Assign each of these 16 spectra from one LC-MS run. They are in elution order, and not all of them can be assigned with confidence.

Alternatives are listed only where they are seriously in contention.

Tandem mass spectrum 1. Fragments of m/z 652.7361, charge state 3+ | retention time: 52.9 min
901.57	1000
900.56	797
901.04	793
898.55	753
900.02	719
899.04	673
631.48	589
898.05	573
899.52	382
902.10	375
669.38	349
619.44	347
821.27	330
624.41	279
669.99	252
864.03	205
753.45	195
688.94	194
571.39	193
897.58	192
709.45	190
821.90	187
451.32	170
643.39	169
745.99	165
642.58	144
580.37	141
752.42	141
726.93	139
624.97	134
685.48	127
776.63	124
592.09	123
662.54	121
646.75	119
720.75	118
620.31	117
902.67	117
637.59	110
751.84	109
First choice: [TMTpro]-SLNPVK[TMTpro]EEK[TMTpro], fairly high
Modifications: a TMTpro tag on the N-terminus, a TMTpro tag on K6 and a TMTpro tag on K9; Chemical formula: C69[13C]21H153N15[15N]6O25; Precursor error: -0.4 ppm; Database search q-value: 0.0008; Observed mass: 1955.186 Da
Peak labels: {"y6 2+": 669.38, "b3": 619.44, "b6 2+": 624.41, "b8 2+": 753.45, "b7 2+": 688.94, "y4 2+": 571.39, "y3": 709.45, "y1": 451.32, "y2": 580.37, "y7 2+": 726.93, "b3 iso1": 620.31}

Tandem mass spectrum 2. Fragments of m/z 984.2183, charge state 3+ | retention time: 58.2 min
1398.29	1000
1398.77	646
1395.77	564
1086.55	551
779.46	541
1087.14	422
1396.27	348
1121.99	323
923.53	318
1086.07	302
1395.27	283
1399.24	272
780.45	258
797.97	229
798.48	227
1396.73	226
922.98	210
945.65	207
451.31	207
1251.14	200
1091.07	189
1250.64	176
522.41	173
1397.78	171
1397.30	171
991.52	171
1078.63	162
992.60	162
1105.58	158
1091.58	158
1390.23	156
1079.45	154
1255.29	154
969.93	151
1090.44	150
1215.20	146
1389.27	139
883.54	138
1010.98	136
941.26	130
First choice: [TMTpro]-HQTVLQNTEGK[TMTpro]NPDAWAK[TMTpro] with an M+1 precursor, low / [TMTpro]-HQTVLQ[Deamidated]NTEGK[TMTpro]NPDAWAK[TMTpro], very low / [TMTpro]-HQTVLQN[Deamidated]TEGK[TMTpro]NPDAWAK[TMTpro], very low
A deamidated peptide is hard to tell from a heavier isotope of the unmodified one.
Protein: Serotransferrin (TF, F7DHR8); Observed mass: 2949.633 Da (M+1 peak)
Peak labels, assuming the first: {"b14 2+": 1086.55, "y4": 779.46, "b15 2+": 1121.99, "y4 iso1": 780.45, "y9 2+": 797.97, "b11 2+": 922.98, "y1": 451.31, "y14 2+": 1091.07, "b17 2+": 1250.64, "y2": 522.41, "y6": 991.52, "y7": 1105.58, "y12 2+": 969.93, "b5": 883.54}

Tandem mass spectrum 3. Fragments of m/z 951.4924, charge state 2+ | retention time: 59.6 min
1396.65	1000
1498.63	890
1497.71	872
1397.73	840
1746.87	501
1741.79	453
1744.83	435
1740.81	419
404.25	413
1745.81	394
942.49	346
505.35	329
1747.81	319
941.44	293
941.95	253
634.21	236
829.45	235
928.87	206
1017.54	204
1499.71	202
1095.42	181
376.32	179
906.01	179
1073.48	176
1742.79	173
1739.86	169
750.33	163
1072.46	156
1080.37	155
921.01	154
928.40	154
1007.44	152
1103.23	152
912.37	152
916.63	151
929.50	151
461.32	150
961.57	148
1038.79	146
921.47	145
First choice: [TMTpro]-VTPNLMGHLC[Carbamidomethyl]GNQR with an M+1 precursor, medium
Observed mass: 1900.970 Da (M+1 peak)
Peak labels: {"y12": 1396.65, "y13 iso1": 1498.63, "y13": 1497.71, "y12 iso1": 1397.73, "b1": 404.25, "b2": 505.35, "y8": 941.44, "precursor-H2O 2+": 941.95, "y5": 634.21, "b5": 829.45, "b7": 1017.54, "a1": 376.32, "y9": 1072.46}

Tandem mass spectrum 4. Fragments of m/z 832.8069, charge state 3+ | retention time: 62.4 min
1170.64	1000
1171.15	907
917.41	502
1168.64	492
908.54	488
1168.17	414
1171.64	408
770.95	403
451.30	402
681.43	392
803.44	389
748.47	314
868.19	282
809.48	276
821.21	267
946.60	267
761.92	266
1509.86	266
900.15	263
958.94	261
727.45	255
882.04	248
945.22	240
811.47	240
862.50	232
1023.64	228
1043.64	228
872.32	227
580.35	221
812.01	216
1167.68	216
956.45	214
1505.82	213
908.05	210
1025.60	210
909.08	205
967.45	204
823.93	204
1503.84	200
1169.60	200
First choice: [TMTpro]-K[TMTpro]DVSQSSLSFQTEK[TMTpro], fairly high
Modifications: a TMTpro tag on the N-terminus, a TMTpro tag on K1 and a TMTpro tag on K14; Chemical formula: C91[13C]21H185N21[15N]6O35; Precursor error: -2.6 ppm; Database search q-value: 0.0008; Observed mass: 2495.399 Da
Peak labels: {"b11 2+": 908.54, "b9 2+": 770.95, "y1": 451.30, "y3": 681.43, "y4": 809.48, "b9-H2O 2+": 761.92, "b12 2+": 958.94, "b8 2+": 727.45, "b13 2+": 1023.64, "y6": 1043.64, "y2": 580.35, "y5": 956.45, "y6-H2O": 1025.60}

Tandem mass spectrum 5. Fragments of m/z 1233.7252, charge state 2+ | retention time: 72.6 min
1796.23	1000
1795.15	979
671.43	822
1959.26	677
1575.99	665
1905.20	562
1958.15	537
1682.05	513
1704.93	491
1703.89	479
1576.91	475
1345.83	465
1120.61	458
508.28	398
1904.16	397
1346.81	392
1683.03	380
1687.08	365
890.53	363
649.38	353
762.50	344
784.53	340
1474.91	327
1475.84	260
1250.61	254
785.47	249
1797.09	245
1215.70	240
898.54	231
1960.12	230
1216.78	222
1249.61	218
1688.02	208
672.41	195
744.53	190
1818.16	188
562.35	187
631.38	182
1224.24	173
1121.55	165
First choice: [TMTpro]-GSISIQTEEK[TMTpro]IYGK[TMTpro] with an M+1 precursor, high
Modifications: a TMTpro tag on the N-terminus, a TMTpro tag on K10 and a TMTpro tag on K14; Chemical formula: C92[13C]21H188N20[15N]6O33; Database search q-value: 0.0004; Observed mass: 2465.436 Da (M+1 peak)
Peak labels: {"b11 iso1": 1796.23, "b11": 1795.15, "y3": 671.43, "b12 iso1": 1959.26, "y8": 1575.99, "y11 iso1": 1905.20, "b12": 1958.15, "b10": 1682.05, "y9 iso1": 1704.93, "y9": 1703.89, "y8 iso1": 1576.91, "y6": 1345.83, "b8": 1120.61, "y2": 508.28, "y11": 1904.16, "y6 iso1": 1346.81, "b10 iso1": 1683.03, "b6": 890.53, "b4": 649.38, "b5": 762.50, "y4": 784.53, "y7": 1474.91, "y7 iso1": 1475.84, "y5": 1216.78, "b9": 1249.61, "y3 iso1": 672.41, "b5-H2O": 744.53, "b3": 562.35, "b4-H2O": 631.38, "precursor-H2O 2+": 1224.24, "b8 iso1": 1121.55}

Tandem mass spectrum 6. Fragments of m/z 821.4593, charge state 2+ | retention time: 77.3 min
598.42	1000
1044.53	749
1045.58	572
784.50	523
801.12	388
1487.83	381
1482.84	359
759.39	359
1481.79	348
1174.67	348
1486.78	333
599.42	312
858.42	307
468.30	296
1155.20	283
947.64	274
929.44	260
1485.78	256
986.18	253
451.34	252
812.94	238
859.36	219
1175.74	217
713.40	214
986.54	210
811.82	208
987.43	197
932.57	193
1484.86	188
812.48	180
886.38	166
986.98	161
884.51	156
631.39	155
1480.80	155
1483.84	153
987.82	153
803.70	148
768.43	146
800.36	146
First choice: [TMTpro]-YYQVADFK[TMTpro], high
Modifications: a TMTpro tag on the N-terminus and a TMTpro tag on K8; Chemical formula: C66[13C]14H118N12[15N]4O20; Precursor error: -1.2 ppm; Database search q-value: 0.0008; Protein: Ribonuclease T2 (RNASET2, F7ASF6); Observed mass: 1640.904 Da
Peak labels: {"y2": 598.42, "b6": 1044.53, "b6 iso1": 1045.58, "y4": 784.50, "b3": 759.39, "y7": 1174.67, "y2 iso1": 599.42, "b4": 858.42, "b1": 468.30, "b5": 929.44, "y1": 451.34, "b4 iso1": 859.36, "y7 iso1": 1175.74, "y3": 713.40, "precursor-H2O 2+": 812.48, "b2": 631.39}

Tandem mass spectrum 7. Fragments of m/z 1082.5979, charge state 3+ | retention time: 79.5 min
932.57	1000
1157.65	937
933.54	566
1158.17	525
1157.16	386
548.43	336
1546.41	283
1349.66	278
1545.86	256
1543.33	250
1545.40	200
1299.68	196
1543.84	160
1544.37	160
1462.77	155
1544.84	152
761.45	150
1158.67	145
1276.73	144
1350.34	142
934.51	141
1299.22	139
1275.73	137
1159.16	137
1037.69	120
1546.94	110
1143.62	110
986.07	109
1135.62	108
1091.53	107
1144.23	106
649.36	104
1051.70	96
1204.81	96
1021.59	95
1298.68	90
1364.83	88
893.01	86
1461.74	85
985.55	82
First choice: [TMTpro]-ASQGITNDLAWYQQK[TMTpro]PGETPK[TMTpro] with an M+1 precursor, low / [TMTpro]-ASQGITNDLAWYQQ[Deamidated]K[TMTpro]PGETPK[TMTpro], very low / [TMTpro]-ASQGITNDLAWYQ[Deamidated]QK[TMTpro]PGETPK[TMTpro], very low
Observed mass: 3244.772 Da (M+1 peak)
Peak labels, assuming the first: {"y6": 932.57, "y6 iso1": 933.54, "b15 2+": 1157.16, "y2": 548.43, "b19 2+": 1349.66, "y17 2+": 1299.68, "b5": 761.45, "b10": 1275.73, "y14 2+": 1135.62, "b8": 1091.53, "y3": 649.36, "b9": 1204.81, "b18 2+": 1298.68, "y7": 1364.83, "y10 2+": 893.01, "b11": 1461.74, "y11 2+": 985.55}

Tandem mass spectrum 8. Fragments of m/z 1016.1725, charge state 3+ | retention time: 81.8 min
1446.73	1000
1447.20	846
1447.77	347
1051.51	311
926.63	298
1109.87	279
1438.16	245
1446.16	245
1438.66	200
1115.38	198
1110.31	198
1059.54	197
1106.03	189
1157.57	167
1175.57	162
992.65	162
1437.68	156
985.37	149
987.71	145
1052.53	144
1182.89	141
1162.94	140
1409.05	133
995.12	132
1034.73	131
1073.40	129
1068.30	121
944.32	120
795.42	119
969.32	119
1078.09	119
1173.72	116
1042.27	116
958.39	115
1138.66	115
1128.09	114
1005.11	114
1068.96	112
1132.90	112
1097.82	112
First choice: [TMTpro]-YVNNYTNSFGGEWSAPDTMK[TMTpro]R with an M+1 precursor, medium
Observed mass: 3045.496 Da (M+1 peak)
Peak labels: {"b10-H2O": 1446.73, "y6": 1051.51, "b6": 1059.54, "y6 iso1": 1052.53, "b4": 795.42, "b7": 1173.72, "b5": 958.39}

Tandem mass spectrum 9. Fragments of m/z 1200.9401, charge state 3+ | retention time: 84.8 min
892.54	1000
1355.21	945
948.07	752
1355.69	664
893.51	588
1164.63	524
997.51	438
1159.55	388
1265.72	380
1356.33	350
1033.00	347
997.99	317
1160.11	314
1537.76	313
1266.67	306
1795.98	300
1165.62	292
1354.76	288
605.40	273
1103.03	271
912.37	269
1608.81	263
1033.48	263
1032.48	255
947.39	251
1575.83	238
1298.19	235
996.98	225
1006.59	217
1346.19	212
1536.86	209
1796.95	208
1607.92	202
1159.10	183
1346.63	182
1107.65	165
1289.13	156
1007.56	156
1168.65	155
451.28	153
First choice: [TMTpro]-VQNHC[Carbamidomethyl]QEPYYQ[Deamidated]AAVAGTLTGTNPGTWK[TMTpro], low / [TMTpro]-VQN[Deamidated]HC[Carbamidomethyl]QEPYYQAAVAGTLTGTNPGTWK[TMTpro], very low / [TMTpro]-VQNHC[Carbamidomethyl]Q[Deamidated]EPYYQAAVAGTLTGTNPGTWK[TMTpro], very low / [TMTpro]-VQ[Deamidated]NHC[Carbamidomethyl]QEPYYQAAVAGTLTGTNPGTWK[TMTpro], very low
The fragments leave the site open.
Observed mass: 3599.798 Da
Peak labels, assuming the first: {"y5": 892.54, "b22 2+": 1355.21, "b13 2+": 948.07, "y5 iso1": 893.51, "y8": 1164.63, "b14 2+": 997.51, "b18-H2O 2+": 1159.55, "y9": 1265.72, "b15 2+": 1033.00, "y9 iso1": 1266.67, "y8 iso1": 1165.62, "b17-H2O 2+": 1103.03, "b12 2+": 912.37, "b26 2+": 1575.83, "b21 2+": 1298.19, "y6": 1006.59, "b22-H2O 2+": 1346.19, "y12": 1536.86, "y13": 1607.92, "y7": 1107.65, "b21-H2O 2+": 1289.13, "y6 iso1": 1007.56, "b18 2+": 1168.65, "y1": 451.28}

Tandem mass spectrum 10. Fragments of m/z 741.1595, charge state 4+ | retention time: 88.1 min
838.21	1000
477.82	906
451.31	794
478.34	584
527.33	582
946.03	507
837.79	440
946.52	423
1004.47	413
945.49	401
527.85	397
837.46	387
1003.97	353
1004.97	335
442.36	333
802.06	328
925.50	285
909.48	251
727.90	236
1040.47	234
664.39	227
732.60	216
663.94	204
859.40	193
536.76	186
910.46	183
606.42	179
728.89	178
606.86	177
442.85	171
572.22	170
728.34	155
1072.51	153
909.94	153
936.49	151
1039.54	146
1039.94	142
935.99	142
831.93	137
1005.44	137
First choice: [TMTpro]-LYGSEAFATDFQDSAVAK[TMTpro]K[TMTpro] with an M+1 precursor, fairly high / [TMTpro]-LYGSEAFATDFQ[Deamidated]DSAVAK[TMTpro]K[TMTpro], very low
A deamidated peptide is hard to tell from a heavier isotope of the unmodified one.
Modifications: a TMTpro tag on the N-terminus, a TMTpro tag on K18 and a TMTpro tag on K19; Chemical formula: C116[13C]21H213N25[15N]6O40; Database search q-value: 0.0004; Observed mass: 2960.609 Da (M+1 peak)
Peak labels, assuming the first: {"y3 2+": 477.82, "y1": 451.31, "y4 2+": 527.33, "b16 2+": 1004.47, "y12 2+ or b15-H2O 2+": 945.49, "y2 2+": 442.36, "b6": 925.50, "y11 2+": 909.48, "y8 2+": 727.90, "y7 2+": 663.94, "y10 2+": 859.40, "y6 2+": 606.42, "b7": 1072.51, "b17 2+": 1039.54}

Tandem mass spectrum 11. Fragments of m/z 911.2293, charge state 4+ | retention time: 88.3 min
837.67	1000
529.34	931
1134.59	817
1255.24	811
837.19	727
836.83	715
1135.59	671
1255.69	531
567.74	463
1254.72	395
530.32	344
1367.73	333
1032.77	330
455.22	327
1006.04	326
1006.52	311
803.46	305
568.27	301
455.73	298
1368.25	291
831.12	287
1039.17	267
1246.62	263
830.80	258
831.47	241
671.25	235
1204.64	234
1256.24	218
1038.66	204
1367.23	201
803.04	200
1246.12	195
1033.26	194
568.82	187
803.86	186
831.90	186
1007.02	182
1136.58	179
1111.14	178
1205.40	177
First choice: [TMTpro]-HK[TMTpro]DFC[Carbamidomethyl]NN[Deamidated]LVTTAPLWTPQPPADPGSLR, low / [TMTpro]-HK[TMTpro]DFC[Carbamidomethyl]N[Deamidated]NLVTTAPLWTPQPPADPGSLR, low
The fragments leave the site open.
Observed mass: 3640.888 Da
Peak labels, assuming the first: {"y5": 529.34, "y11": 1134.59, "b16 3+": 837.19, "y11 iso1": 1135.59, "y11 2+": 567.74, "b16 2+": 1254.72, "y5 iso1": 530.32, "y9 2+": 455.22, "b12 2+": 1006.04, "b15 3+": 803.46, "b22 3+": 1038.66, "b18 2+": 1367.23, "b16-NH3 2+ or b16-H2O 2+": 1246.12, "b14 2+": 1111.14}

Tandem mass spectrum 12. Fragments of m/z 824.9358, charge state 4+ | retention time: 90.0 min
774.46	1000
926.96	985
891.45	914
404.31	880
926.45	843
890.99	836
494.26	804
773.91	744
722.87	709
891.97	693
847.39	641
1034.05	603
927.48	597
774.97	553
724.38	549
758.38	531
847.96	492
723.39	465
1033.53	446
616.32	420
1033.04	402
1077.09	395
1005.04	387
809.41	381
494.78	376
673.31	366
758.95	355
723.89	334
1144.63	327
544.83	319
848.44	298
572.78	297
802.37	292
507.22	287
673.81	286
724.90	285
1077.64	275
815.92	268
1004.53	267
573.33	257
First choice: [TMTpro]-VPEDQTGLSGGVASFVC[Carbamidomethyl]QATGEPK[TMTpro]PR with an M+1 precursor, fairly high
Modifications: a TMTpro tag on the N-terminus, carbamidomethylation on C17 and a TMTpro tag on K24; Chemical formula: C130[13C]14H233N35[15N]4O46S; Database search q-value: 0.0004; Observed mass: 3295.714 Da (M+1 peak)
Peak labels: {"y14 2+": 926.96, "y13 2+": 891.45, "b1": 404.31, "b13 2+": 758.38, "y17 2+": 1033.53, "b8": 1144.63, "b8 2+": 572.78, "b14 2+": 802.37, "y16 2+": 1004.53}

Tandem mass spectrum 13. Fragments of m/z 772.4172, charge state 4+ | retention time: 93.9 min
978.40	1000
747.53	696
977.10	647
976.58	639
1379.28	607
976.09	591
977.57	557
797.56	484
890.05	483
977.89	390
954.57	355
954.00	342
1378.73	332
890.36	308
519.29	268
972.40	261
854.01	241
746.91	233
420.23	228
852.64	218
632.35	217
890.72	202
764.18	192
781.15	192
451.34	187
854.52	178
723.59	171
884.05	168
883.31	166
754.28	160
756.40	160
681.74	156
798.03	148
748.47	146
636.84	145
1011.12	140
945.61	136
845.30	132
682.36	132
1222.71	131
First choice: [TMTpro]-N[Deamidated]VLDC[Carbamidomethyl]C[Carbamidomethyl]ISLLTESSLK[TMTpro]PTDRR, high
Modifications: a TMTpro tag on the N-terminus, deamidation on N1, carbamidomethylation on C5, carbamidomethylation on C6 and a TMTpro tag on K16; Chemical formula: C118[13C]14H226N32[15N]4O43S2; Precursor error: -0.0 ppm; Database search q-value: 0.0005; Observed mass: 3085.640 Da
Peak labels: {"b10 2+ or b4": 747.53, "y11 2+": 797.56, "y20 3+": 890.05, "y14 2+": 954.00, "b19 2+": 1378.73, "b2": 519.29, "y12 2+": 854.01, "y10 2+": 746.91, "b1": 420.23, "b3": 632.35, "y9 2+": 682.36}

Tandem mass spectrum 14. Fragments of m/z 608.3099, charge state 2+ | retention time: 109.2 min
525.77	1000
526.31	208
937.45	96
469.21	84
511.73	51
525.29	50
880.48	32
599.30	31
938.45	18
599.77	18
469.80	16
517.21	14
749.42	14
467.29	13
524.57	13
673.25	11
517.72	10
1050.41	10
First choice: [TMTpro]-GSWNMGIF, fairly high
Modifications: a TMTpro tag on the N-terminus; Chemical formula: C50[13C]7H83N11[15N]2O14S; Precursor error: -2.2 ppm; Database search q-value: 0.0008; Protein: Phosphatidylethanolamine binding protein 4 (PEBP4, F6S0N0); Observed mass: 1214.605 Da
Peak labels: {"b6": 937.45, "b5": 880.48, "precursor-H2O 2+": 599.30, "b6 iso1": 938.45}

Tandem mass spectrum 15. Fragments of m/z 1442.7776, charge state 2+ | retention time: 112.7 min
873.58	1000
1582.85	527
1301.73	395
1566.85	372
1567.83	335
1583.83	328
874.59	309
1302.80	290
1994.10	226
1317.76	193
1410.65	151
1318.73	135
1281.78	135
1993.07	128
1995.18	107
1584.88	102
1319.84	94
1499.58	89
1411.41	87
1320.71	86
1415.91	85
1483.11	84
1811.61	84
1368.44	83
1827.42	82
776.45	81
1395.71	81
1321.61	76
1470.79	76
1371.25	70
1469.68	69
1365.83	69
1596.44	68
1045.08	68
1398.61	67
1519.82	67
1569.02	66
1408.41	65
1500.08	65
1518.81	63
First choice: [TMTpro]-GTEAAGAM[Oxidation]FLEAIPMSIPPEVK[TMTpro] with an M+1 precursor, low
Observed mass: 2883.541 Da (M+1 peak)
Peak labels: {"y5": 873.58, "b13": 1582.85, "y9": 1301.73, "b13 iso1": 1583.83, "y5 iso1": 874.59, "y9 iso1": 1302.80, "b17-H2O": 1993.07, "y4": 776.45, "b12 iso1": 1470.79, "b12": 1469.68, "b11": 1398.61}

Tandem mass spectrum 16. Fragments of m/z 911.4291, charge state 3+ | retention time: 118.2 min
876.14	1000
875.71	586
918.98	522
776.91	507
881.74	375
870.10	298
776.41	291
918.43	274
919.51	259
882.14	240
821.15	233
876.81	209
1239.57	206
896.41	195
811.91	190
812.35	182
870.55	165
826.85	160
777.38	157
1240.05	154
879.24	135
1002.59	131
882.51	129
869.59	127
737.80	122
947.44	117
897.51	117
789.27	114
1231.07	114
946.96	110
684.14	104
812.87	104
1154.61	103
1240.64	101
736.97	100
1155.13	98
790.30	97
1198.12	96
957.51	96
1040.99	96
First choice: [TMTpro]-VYINYYDMN[Deamidated]AANVGWNNSTFA, very low / [TMTpro]-VYINYYDMNAAN[Deamidated]VGWNNSTFA, very low / [TMTpro]-VYINYYDMNAANVGWNNSTFA with an M+1 precursor, very low / [TMTpro]-VYIN[Deamidated]YYDMNAANVGWNNSTFA, very low
Observed mass: 2731.265 Da
Peak labels, assuming the first: {"b13 2+": 918.98, "b10 2+": 776.91, "y8": 896.41, "b11 2+": 812.35, "b12 2+": 869.59, "b14 2+": 947.44, "y8 iso1": 897.51, "b17 2+": 1154.61, "b18 2+": 1198.12, "b5": 957.51}

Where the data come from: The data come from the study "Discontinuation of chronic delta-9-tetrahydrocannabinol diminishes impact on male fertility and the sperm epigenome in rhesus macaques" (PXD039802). The sample was sourced from Macaca mulatta. Adult male rhesus macaques consumed daily THC edibles with stepwise dose increases, then stopped THC; each animal served as its own control. Seminal fluid was sampled before THC, at moderate and heavy THC doses, and after discontinuation, and compared by TMT quantitative proteomics. Conditions of this sample: run type: fraction series; material: seminal fluid; mixed conditions: pre-THC, moderate THC, heavy THC and post-discontinuation samples plus pooled reference. The proteins had been digested by trypsin. Spectra from Orbitrap Fusion. Fragment masses are of low resolution, good to about 0.5 m/z.